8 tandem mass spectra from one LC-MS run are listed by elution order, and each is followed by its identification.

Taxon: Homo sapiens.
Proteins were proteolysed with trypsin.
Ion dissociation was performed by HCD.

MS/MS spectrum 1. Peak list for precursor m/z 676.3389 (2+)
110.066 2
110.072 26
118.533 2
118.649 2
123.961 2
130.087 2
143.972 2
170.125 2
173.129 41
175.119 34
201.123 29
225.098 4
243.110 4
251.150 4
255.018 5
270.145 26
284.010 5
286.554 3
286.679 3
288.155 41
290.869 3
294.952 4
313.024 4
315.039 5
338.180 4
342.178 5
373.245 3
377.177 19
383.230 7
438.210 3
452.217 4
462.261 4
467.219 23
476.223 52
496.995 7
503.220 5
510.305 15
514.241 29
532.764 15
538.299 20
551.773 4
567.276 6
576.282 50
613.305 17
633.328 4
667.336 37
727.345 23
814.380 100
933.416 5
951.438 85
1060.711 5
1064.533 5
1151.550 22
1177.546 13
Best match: SLSIHSNVHSDR
Match probability: 99%
Also possible: none
Theoretical neutral mass: 1350.6640 Da | Bond coverage: 9 of 11
Peaks accounted for:
175.119: y1
377.177: y3
514.241: y4
613.305: y5
727.345: y6
814.380: y7
951.438: y8
476.223: y8^2
1064.533: y9
532.764: y9^2
1151.550: y10
576.282: y10^2
201.123: b2
288.155: b3
538.299: b5
467.219: y8-18^2
567.276: y10-18^2
270.145: b3-18
383.230: b4-18
173.129: a2
510.305: a5
667.336: p-18^2
225.098: int HS
251.150: int IH
338.180: int SIH
438.210: int HSNV
110.072: H immonium

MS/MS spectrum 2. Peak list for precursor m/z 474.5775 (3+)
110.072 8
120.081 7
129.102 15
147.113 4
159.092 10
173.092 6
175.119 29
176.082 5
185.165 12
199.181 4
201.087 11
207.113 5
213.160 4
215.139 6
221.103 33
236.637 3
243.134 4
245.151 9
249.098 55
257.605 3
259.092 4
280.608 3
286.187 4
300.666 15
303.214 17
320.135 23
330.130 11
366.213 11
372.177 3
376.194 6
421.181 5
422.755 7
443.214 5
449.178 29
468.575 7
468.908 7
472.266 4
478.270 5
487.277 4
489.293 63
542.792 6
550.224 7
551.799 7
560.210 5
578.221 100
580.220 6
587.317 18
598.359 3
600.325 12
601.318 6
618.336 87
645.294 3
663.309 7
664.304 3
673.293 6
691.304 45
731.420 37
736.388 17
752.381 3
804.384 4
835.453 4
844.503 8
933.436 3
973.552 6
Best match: [Gln->pyro-Glu]-QHAEELLEWKR
Match probability: 99%
Also possible: none
Theoretical neutral mass: 1420.7099 Da | Bond coverage: 9 of 10
Peaks accounted for:
175.119: y1
303.214: y2
489.293: y3
245.151: y3^2
618.336: y4
731.420: y5
366.213: y5^2
844.503: y6
422.755: y6^2
973.552: y7
487.277: y7^2
551.799: y8^2
587.317: y9^2
249.098: b2
320.135: b3
449.178: b4
578.221: b5
691.304: b6
804.384: b7
933.436: b8
286.187: y2-17
472.266: y3-17
236.637: y3-17^2
600.325: y4-18
300.666: y4-18^2
478.270: y7-18^2
542.792: y8-18^2
560.210: b5-18
280.608: b5-18^2
673.293: b6-18
221.103: a2
421.181: a4
550.224: a5
663.309: a6
468.575: p-18^3
173.092: int AE-28
201.087: int AE
215.139: int EL-28
243.134: int EL
259.092: int EE
330.130: int AEE
372.177: int EEL
443.214: int AEEL
110.072: H immonium
159.092: W immonium
468.908: p-18^3 isotope

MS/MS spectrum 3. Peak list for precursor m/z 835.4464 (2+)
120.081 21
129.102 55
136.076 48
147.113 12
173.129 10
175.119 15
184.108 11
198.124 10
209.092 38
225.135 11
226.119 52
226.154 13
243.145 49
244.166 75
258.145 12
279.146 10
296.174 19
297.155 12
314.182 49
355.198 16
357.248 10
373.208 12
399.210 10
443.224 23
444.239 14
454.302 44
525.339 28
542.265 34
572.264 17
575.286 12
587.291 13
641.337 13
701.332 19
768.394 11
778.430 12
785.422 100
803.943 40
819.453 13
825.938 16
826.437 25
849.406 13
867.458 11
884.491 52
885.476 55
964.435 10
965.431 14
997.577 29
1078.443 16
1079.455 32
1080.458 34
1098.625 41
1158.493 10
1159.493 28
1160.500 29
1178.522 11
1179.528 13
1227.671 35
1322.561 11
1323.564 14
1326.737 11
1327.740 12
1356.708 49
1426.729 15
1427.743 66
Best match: NKAEETIVPLMAEPK
Match probability: 99%
Also possible: none
Theoretical neutral mass: 1668.8757 Da | Bond coverage: 12 of 14
Peaks accounted for:
147.113: y1
244.166: y2
373.208: y3
575.286: y5
785.422: y7
884.491: y8
997.577: y9
1098.625: y10
1227.671: y11
1356.708: y12
1427.743: y13
778.430: y14^2
243.145: b2
314.182: b3
443.224: b4
572.264: b5
885.476: b8
1426.729: b13
129.102: y1-18
226.154: y2-18
355.198: y3-18
225.135: b2-18
226.119: b2-17
296.174: b3-18
297.155: b3-17
768.394: b7-18
867.458: b8-18
826.437: p-18^2
542.265: int PLMAE

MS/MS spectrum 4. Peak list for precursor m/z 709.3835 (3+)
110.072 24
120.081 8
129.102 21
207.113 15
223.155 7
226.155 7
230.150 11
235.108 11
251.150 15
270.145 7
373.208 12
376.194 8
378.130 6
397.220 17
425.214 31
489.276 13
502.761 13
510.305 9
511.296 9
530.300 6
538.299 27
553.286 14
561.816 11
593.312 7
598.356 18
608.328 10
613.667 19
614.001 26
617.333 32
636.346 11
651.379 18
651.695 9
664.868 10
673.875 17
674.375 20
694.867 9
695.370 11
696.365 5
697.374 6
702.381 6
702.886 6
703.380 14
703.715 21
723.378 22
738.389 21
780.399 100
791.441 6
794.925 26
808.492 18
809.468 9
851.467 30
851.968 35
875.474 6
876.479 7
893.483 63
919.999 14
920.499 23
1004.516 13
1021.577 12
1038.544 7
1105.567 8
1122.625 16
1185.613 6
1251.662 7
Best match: SSLHLLSHETKIGSFLSNR
Match probability: 99%
Also possible: none
Theoretical neutral mass: 2125.1280 Da | Bond coverage: 14 of 18
Peaks accounted for:
376.194: y3
489.276: y4
636.346: y5
723.378: y6
780.399: y7
893.483: y8
1021.577: y9
511.296: y9^2
1122.625: y10
561.816: y10^2
1251.662: y11
694.867: y12^2
738.389: y13^2
794.925: y14^2
851.467: y15^2
919.999: y16^2
613.667: y16^3
425.214: b4
538.299: b5
651.379: b6
875.474: b8
1004.516: b9
502.761: b9^2
1105.567: b10
553.286: b10^2
617.333: b11^2
673.875: b12^2
702.381: b13^2
270.145: b3-18
608.328: b11-18^2
664.868: b12-18^2
397.220: a4
510.305: a5
703.380: p-18^3
207.113: int SF-28
223.155: int LH-28
230.150: int TK
235.108: int SF
251.150: int LH
110.072: H immonium
120.081: F immonium
614.001: y16^3 isotope
674.375: b12^2 isotope
695.370: y12^2 isotope
702.886: b13^2 isotope
703.715: p-18^3 isotope
851.968: y15^2 isotope
920.499: y16^2 isotope

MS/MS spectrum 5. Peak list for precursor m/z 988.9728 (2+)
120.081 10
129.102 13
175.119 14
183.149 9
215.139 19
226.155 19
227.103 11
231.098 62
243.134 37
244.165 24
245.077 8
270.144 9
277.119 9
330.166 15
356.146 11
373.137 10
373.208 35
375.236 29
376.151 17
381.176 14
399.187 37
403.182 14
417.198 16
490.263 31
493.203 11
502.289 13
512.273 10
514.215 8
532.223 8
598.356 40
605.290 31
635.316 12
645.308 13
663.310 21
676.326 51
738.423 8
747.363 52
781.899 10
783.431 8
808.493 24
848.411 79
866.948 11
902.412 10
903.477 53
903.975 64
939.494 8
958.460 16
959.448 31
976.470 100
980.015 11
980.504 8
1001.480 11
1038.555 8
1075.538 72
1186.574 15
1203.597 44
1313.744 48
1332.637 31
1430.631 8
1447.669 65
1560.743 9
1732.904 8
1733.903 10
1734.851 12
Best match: IESSIDEQVQTAADDSLR
Match probability: 99%
Also possible: none
Theoretical neutral mass: 1975.9334 Da | Bond coverage: 15 of 17
Peaks accounted for:
175.119: y1
375.236: y3
490.263: y4
605.290: y5
676.326: y6
747.363: y7
848.411: y8
976.470: y9
1075.538: y10
1203.597: y11
1332.637: y12
1447.669: y13
1560.743: y14
243.134: b2
330.166: b3
417.198: b4
645.308: b6
902.412: b8
1001.480: b9
958.460: y9-18
959.448: y9-17
1186.574: y11-17
1430.631: y13-17
399.187: b4-18
512.273: b5-18
215.139: a2
245.077: int DE
373.137: int DEQ
403.182: int SSID

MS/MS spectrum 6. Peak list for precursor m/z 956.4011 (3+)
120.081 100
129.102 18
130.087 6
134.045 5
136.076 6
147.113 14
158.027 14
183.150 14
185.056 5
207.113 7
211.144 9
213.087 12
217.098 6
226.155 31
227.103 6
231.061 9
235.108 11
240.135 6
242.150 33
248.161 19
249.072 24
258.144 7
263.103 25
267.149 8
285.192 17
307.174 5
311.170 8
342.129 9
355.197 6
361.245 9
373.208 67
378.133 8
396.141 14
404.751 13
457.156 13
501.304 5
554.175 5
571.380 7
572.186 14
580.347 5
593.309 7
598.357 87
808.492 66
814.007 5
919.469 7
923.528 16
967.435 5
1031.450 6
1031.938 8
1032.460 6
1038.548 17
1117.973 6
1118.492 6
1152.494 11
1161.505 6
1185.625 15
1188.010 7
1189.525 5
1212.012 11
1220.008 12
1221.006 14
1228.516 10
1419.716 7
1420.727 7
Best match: [Carbamyl]-AGLC[Carbamidomethyl]PDEDDMEGDSFFDDPIPKPEK
Match probability: 90%
Also possible: none
Theoretical neutral mass: 2866.1950 Da | Bond coverage: 10 of 24
Peaks accounted for:
147.113: y1
373.208: y3
501.304: y4
598.357: y5
808.492: y7
404.751: y7^2
923.528: y8
1038.548: y9
1185.625: y10
593.309: y10^2
1419.716: y12
1212.012: y21^2
129.102: y1-18
130.087: y1-17
258.144: y2-18
355.197: y3-18
242.150: y4-18^2
580.347: y5-18
267.149: b3-18
183.150: int PI-28
207.113: int SF-28
211.144: int PI
213.087: int PD
217.098: int SF-18
226.155: int PK
227.103: int PE
231.061: int DD
235.108: int SF
263.103: int FD
342.129: int PDE
378.133: int FDD
457.156: int PDED
572.186: int PDEDD
120.081: F immonium
1420.727: y12 isotope

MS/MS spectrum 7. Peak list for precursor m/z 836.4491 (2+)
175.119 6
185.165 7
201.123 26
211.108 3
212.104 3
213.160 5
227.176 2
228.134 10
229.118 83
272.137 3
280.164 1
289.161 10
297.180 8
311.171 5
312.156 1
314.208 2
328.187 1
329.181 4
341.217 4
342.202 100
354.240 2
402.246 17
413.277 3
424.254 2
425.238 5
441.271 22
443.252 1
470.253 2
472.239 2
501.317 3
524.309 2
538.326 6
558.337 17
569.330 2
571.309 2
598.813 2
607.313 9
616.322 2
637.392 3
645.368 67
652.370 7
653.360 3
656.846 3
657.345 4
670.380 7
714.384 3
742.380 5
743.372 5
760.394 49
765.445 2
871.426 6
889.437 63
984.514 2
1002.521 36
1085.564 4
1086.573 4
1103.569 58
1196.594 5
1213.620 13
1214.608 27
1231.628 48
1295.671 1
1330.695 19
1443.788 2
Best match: DLLVQTLEN[Deamidated]SGVLNR
Match probability: 99%
Also possible: none
Theoretical neutral mass: 1670.8839 Da | Bond coverage: 13 of 14
Peaks accounted for:
175.119: y1
289.161: y2
402.246: y3
501.317: y4
558.337: y5
645.368: y6
760.394: y7
889.437: y8
1002.521: y9
1103.569: y10
1231.628: y11
616.322: y11^2
1330.695: y12
1443.788: y13
229.118: b2
342.202: b3
441.271: b4
569.330: b5
670.380: b6
272.137: y2-17
742.380: y7-18
743.372: y7-17
871.426: y8-18
984.514: y9-18
1085.564: y10-18
1213.620: y11-18
1214.608: y11-17
607.313: y11-18^2
656.846: y12-18^2
657.345: y12-17^2
211.108: b2-18
652.370: b6-18
765.445: b7-18
201.123: a2
314.208: a3
413.277: a4
185.165: int LV-28
213.160: int LV
227.176: int LL
228.134: int VQ
311.171: int VQT-18
329.181: int VQT
341.217: int LVQ
472.239: int QTLE
1086.573: y10-18 isotope

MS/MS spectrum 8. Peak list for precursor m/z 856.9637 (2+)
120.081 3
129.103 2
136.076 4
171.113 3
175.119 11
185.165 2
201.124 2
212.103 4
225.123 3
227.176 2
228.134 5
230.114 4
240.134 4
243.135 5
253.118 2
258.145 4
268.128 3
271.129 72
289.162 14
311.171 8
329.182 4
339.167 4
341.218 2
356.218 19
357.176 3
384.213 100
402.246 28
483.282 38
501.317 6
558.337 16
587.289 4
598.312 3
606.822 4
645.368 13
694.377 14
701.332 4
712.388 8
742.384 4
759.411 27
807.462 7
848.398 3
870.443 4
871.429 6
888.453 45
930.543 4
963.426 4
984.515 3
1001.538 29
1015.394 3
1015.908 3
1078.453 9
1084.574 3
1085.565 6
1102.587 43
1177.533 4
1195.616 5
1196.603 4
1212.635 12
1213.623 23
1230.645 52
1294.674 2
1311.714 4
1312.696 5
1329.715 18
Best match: [Acetyl]-DLLVQTLENSGVLNR
Match probability: 99%
Also possible: none
Theoretical neutral mass: 1711.9105 Da | Bond coverage: 13 of 14
Peaks accounted for:
175.119: y1
289.162: y2
402.246: y3
501.317: y4
558.337: y5
645.368: y6
759.411: y7
888.453: y8
1001.538: y9
1102.587: y10
1230.645: y11
1329.715: y12
271.129: b2
384.213: b3
483.282: b4
712.388: b6
742.384: y7-17
870.443: y8-18
871.429: y8-17
984.515: y9-17
1084.574: y10-18
1085.565: y10-17
1213.623: y11-17
606.822: y11-18^2
1311.714: y12-18
1312.696: y12-17
253.118: b2-18
694.377: b6-18
807.462: b7-18
243.135: a2
356.218: a3
212.103: int QT-18
227.176: int LL
228.134: int VQ
230.114: int QT
311.171: int VQT-18
329.182: int VQT
339.167: int LEN-18
341.218: int LVQ
357.176: int LEN